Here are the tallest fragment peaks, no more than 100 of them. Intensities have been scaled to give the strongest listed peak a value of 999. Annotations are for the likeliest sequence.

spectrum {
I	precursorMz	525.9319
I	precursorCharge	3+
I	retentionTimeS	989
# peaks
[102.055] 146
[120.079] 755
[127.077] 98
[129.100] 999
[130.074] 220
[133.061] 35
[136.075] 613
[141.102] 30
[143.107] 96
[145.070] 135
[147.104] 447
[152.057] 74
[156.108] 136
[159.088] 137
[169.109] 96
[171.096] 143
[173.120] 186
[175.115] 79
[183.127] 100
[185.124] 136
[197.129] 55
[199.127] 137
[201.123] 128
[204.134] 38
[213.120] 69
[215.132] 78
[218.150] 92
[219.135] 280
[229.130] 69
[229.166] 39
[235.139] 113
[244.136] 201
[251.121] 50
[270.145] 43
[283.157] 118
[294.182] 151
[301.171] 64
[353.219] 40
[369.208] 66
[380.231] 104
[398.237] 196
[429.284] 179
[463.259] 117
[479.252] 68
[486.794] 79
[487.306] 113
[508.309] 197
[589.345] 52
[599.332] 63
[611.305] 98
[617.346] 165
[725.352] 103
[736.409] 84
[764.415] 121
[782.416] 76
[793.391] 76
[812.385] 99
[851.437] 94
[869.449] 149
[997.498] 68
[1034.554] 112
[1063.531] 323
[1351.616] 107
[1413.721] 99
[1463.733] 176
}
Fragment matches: y2 +FK (294.182) | y5 +STE (611.305) | y6 +N (725.352) | y7 +S (812.385) | b5 (617.346) | b6 +F (764.415) | b3-18^2 (201.123) | b5-18 (599.332) | Imm-E (102.055) | Imm-F (120.079) | Imm-Y (136.075)
Possible peptides: {"YVRPTFSNSTEFK": "90%"}
Modified residues: none | Elemental formula: C72H106N18O22 | Calculated mass: 1574.7729 Da | Precursor error: +0.6 ppm | Share of listed intensity explained: 25% | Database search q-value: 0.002 | Peptide ends: one end was not made by the enzyme | Order not shown by the fragments: Y1-T5, S9-E11, F12-K13

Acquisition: Protein digestion was performed with trypsin.